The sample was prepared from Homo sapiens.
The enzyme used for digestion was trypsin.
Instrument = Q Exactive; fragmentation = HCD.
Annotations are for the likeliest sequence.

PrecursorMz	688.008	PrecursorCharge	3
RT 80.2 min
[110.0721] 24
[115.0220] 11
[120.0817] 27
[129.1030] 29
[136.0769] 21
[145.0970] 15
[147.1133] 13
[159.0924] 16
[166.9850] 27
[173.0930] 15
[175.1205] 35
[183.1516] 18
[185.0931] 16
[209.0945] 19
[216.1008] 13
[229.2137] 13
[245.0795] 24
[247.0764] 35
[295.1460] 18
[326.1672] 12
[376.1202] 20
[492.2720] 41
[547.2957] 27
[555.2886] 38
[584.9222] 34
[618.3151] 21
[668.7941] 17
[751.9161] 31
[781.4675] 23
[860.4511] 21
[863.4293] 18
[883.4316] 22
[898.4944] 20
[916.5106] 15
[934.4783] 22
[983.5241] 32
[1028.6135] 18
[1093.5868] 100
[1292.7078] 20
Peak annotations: 175.1205 y1, 1093.5868 y9, 547.2957 y9²⁺, 751.9161 y13²⁺, 247.0764 b2, 376.1202 b3, 110.0721 H immonium
Candidate: MDEPSPLAQPLELNQHSR
Match confidence: strong
PTMs: none; Formula: C87H140N26O30S; Intensity explained: 29%; Bonds covered: 5 of 17; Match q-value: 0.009; Protein match: Acetyl-CoA carboxylase 1 (ACACA, Q13085); Location: 1-18; Protein's organism: Homo sapiens